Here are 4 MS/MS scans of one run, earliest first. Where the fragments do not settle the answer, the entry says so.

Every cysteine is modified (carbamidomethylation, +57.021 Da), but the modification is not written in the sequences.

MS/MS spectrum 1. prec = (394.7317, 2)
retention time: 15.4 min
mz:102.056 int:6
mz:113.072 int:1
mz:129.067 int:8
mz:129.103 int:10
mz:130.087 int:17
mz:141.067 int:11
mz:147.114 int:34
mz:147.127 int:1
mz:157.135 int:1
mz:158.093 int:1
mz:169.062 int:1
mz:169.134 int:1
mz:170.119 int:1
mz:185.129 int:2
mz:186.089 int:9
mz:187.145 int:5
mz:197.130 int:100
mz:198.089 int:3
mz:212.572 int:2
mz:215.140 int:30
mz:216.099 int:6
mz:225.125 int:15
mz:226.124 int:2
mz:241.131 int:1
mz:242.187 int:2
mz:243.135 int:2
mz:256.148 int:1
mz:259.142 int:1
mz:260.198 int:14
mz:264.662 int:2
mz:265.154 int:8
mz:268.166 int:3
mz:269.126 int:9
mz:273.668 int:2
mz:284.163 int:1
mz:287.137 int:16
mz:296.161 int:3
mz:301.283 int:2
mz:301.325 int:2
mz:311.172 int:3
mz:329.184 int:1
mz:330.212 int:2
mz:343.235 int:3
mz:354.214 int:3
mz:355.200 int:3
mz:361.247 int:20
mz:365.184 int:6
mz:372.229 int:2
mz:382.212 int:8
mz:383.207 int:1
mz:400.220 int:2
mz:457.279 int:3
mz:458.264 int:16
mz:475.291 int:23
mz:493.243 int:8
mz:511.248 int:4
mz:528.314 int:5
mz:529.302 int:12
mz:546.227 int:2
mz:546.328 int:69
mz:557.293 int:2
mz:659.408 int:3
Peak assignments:
147.11: y(1)
260.20: y(2)
361.25: y(3)
475.29: y(4)
546.33: y(5)
273.67: y(5)^2+
659.41: y(6)
330.21: y(6)^2+
243.14: b(2)
129.10: y(1)-H2O
130.09: y(1)-NH3
242.19: y(2)-H2O
343.24: y(3)-H2O
457.28: y(4)-H2O
458.26: y(4)-NH3
528.31: y(5)-H2O
529.30: y(5)-NH3
264.66: y(5)-H2O^2+
265.15: y(5)-NH3^2+
225.13: b(2)-H2O
296.16: b(3)-H2O
102.06: a(1)
215.14: a(2)
157.14: int(LA-CO)
158.09: int(AN-CO)
185.13: int(LA)
186.09: int(AN)
198.09: int(NT-H2O)
216.10: int(NT)
269.13: int(ANT-H2O)
287.14: int(ANT)
311.17: int(NTI-H2O)
329.18: int(NTI)
400.22: int(LANT)
Top hit: ELANTIK
Chance of being right: 99%
Other possibilities: -

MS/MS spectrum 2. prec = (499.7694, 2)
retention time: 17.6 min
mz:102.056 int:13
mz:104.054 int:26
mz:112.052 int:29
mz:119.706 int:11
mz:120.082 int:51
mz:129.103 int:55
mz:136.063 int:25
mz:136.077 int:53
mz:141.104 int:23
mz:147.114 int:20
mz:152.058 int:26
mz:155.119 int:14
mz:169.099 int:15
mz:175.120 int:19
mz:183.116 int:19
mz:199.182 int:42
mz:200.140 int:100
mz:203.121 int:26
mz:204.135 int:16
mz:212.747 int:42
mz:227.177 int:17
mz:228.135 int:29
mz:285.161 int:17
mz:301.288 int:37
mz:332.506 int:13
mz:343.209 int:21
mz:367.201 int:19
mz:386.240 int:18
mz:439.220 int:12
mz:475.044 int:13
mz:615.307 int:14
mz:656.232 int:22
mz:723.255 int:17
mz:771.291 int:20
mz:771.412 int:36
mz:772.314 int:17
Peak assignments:
147.11: y(1)
386.24: y(4)
615.31: y(6)
771.41: y(8)
228.14: b(2)
285.16: b(3)
129.10: y(1)-H2O
367.20: b(4)-NH3
200.14: a(2)
Top hit: NIGVDNPAAK
Chance of being right: 75%
Other possibilities: -

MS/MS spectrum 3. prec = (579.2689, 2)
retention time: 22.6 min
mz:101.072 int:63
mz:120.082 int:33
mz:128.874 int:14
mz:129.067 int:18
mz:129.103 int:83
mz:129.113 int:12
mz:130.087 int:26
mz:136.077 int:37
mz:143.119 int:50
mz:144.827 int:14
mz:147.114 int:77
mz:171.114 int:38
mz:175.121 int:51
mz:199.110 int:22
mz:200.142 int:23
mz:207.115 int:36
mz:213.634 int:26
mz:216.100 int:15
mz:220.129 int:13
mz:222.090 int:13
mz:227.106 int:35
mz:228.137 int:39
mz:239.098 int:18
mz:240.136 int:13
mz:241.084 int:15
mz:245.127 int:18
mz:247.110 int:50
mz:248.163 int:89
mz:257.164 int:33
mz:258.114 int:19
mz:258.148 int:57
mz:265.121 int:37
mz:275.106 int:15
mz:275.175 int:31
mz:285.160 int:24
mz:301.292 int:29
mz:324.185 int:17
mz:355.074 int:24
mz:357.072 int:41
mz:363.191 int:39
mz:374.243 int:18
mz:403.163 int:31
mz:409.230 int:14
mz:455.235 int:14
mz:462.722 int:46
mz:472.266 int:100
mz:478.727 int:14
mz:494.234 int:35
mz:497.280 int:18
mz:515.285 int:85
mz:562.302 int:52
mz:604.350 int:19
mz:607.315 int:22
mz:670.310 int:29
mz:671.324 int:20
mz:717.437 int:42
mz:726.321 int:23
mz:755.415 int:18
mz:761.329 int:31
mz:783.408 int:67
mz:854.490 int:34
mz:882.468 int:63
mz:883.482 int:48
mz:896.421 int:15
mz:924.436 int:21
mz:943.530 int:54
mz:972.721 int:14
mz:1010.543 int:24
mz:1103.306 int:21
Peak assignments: no assignments
Top hit: unknown

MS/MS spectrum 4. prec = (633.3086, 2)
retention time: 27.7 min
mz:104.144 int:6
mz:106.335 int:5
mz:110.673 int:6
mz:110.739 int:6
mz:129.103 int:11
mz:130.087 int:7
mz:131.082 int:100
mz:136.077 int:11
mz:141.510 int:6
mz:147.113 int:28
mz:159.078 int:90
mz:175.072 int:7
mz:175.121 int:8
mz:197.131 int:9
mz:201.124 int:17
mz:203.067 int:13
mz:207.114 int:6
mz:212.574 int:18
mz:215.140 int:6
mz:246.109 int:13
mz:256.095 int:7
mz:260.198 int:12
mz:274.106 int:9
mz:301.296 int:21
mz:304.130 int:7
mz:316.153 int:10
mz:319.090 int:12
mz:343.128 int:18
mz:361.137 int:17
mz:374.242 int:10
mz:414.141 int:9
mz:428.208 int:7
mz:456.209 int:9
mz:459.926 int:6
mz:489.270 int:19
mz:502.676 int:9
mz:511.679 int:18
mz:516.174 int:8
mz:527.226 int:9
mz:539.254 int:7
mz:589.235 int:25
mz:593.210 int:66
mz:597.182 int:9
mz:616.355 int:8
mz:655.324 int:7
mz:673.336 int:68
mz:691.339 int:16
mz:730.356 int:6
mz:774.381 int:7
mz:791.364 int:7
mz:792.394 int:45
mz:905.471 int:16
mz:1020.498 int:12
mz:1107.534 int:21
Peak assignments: no assignments
Top hit: unassigned

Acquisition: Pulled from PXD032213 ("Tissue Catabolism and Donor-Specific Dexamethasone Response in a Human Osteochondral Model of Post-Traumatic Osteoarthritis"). The sample material stems from Homo sapiens. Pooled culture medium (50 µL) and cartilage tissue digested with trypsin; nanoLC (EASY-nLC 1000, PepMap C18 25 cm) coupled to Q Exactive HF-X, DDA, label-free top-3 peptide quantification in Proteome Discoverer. The sample: material: explant culture medium; clinical group: normal (Collins grade 0-1); treatment: mechanical injury + TNF-alpha/IL-6/sIL-6R; dose: 60% strain impact; 25 ng/mL TNF-alpha + 50 ng/mL IL-6 + 250 ng/mL sIL-6R; time: pooled medium days 3-21; medium: low-glucose phenol red-free DMEM. For digestion, trypsin was used. Acquired on Q Exactive HF-X with HCD.